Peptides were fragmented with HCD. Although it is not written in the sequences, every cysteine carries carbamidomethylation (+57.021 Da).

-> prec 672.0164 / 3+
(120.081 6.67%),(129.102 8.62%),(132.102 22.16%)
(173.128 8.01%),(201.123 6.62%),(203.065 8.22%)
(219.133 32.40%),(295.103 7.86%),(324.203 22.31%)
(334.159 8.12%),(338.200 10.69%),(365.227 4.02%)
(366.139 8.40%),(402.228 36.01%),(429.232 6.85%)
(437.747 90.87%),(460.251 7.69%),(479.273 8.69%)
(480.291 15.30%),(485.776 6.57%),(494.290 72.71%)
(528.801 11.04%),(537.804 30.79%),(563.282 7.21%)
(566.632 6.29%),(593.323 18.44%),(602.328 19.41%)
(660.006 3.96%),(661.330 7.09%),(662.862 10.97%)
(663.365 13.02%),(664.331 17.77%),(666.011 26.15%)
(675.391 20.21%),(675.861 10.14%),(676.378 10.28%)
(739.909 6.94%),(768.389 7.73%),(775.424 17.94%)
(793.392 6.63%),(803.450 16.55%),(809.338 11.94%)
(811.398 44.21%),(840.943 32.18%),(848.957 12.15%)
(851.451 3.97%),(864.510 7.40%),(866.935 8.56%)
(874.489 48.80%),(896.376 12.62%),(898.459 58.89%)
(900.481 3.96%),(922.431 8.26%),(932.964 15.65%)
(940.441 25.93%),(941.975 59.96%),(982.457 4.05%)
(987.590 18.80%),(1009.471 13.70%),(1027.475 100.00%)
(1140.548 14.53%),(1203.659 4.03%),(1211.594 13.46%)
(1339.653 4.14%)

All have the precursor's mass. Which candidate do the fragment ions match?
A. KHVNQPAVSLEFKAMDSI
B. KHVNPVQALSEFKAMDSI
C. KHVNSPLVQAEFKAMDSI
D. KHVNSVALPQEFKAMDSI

B
Ion matches (b and y): 21 for A, 28 for B, 19 for C and 18 for D.

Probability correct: 99%
Fragment assignments:
imm. F 120.081
y1 132.102
y2-H2O 201.123
int(DS) 203.065
y2 219.133
y3 334.159
b6++ 338.200
b3 365.227
b7++ 402.228
b8-NH3++ 429.232
b8++ 437.747
b4 479.273
b9-NH3++ 485.776
b9++ 494.290
b10-H2O++ 528.801
b10++ 537.804
b11-H2O++ 593.323
b11++ 602.328
y12-H2O++ 661.330
y6 664.331
p-H2O+++ 666.011
b6 675.391
b12++ 675.861
b13++ 739.909
y14++ 768.389
b14++ 775.424
y7-H2O 793.392
b7 803.450
y7 811.398
b15++ 840.943
b8 874.489
b16++ 898.459
y8-H2O 922.431
b17-H2O++ 932.964
y8 940.441
b17++ 941.975
y9-H2O 1009.471
y9 1027.475
y10 1140.548
y11 1211.594
y12 1339.653